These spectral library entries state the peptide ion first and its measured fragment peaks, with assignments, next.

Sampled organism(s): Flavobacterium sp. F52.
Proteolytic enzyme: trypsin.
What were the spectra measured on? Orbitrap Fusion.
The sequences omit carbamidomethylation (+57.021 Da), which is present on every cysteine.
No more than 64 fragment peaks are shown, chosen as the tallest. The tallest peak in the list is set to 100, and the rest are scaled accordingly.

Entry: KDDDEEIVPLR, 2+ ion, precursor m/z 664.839
312.132 8
342.129 11 b3-NH3
368.227 16 y3-NH3
385.255 100 y3
389.225 8
390.240 7
420.207 8
428.175 9
429.734 8
474.180 22 b4
475.197 9
476.213 8
484.321 52 y4
511.268 13
552.787 17
557.226 7
562.245 8
566.282 8
597.407 39 y5
601.777 8
603.224 16 b5
606.302 15
608.280 9
609.812 10
635.245 13
640.801 8
642.797 16
642.836 7
644.300 10
644.314 15
648.332 15
649.803 19
655.796 9
655.839 34 precursor-H2O^2
656.323 99 precursor-NH3^2
657.299 19
657.842 15
658.316 8
666.825 64
668.341 8
675.393 10
702.301 12
709.434 8
726.449 29 y6
727.449 31
732.274 17 b6
769.340 11
788.415 8
788.434 10
817.349 12
845.346 26 b7
855.492 42 y7
858.466 82
905.438 17
917.425 8
927.388 9 b8-NH3
944.414 36 b8
970.518 23 y8
1003.515 7
1021.531 37
1052.490 11
1052.525 9
1085.551 24 y9
1200.574 38 y10
Probability: 0.99

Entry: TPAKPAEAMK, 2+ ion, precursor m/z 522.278
252.134 3 b3-H2O
270.145 11 b3
297.194 9
298.140 6 PAE internal
310.137 2
333.687 2
349.190 7 y3
354.208 2
365.707 3
369.175 11 PAEA internal
383.708 2 b8^2
387.711 4 y7^2
398.242 7 b4
399.235 3
402.226 2
411.234 6
460.225 2 y4-H2O
462.731 3
466.262 8
466.736 3
467.254 2
467.742 3
470.742 2
471.755 51 y9^2
472.214 3
475.249 2
478.232 4 y4
480.296 2
494.921 2
495.251 2
495.293 3 b5
500.214 11 PAEAM internal
500.269 11
500.762 4
502.228 2
502.296 4
504.261 4
513.279 13 precursor-H2O^2
513.775 15
514.284 13
524.300 2
540.316 2
549.265 4 y5
553.317 4
554.300 3
594.328 4
628.310 8 y6-H2O
632.339 2
637.354 2
646.319 100 y6
651.344 2
695.362 6 b7
700.344 3
706.303 3
722.381 5
766.406 8 b8
774.420 16 y7
776.312 3
821.451 3
845.449 23 y8
854.434 4
897.444 6 b9
924.497 2 y9-H2O
942.502 4 y9
Probability: 0.99